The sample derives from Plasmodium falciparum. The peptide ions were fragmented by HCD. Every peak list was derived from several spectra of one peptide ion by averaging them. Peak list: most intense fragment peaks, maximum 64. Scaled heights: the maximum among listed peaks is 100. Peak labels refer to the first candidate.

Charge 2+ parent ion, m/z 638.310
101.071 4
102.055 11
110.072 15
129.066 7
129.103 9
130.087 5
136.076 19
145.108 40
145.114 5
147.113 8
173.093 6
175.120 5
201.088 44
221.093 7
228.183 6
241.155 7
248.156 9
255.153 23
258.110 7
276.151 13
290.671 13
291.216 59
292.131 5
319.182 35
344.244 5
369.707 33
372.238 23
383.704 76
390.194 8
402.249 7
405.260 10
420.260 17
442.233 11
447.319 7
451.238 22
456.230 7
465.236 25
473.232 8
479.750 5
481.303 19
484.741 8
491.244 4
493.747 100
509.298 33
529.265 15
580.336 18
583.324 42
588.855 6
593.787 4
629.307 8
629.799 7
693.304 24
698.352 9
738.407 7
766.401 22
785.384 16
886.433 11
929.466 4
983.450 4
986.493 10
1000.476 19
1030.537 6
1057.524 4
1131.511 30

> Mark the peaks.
{"291.216": "y1 +K(+144.10)", "420.260": "y2 +E", "583.324": "y3 +Y", "698.352": "y4 +D", "785.384": "y5 +S", "886.433": "y6 +T", "1000.476": "y7 +N", "276.151": "b1 +(+144.10)-M", "390.194": "b2 +N", "491.244": "b3 +T", "693.304": "b5 +SD", "402.249": "y2-H2O", "983.450": "y7-NH3", "473.232": "b3-H2O", "248.156": "a1", "629.307": "p-H2O++", "629.799": "p-NH3++", "102.055": "immonium E", "136.076": "immonium Y", "145.108": "whole tag"}

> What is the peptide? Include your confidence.
(+144.10)-MNTSDYEK(+144.10)
Assignment confidence: 99%

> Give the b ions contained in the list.
b1, b2, b3 and b5.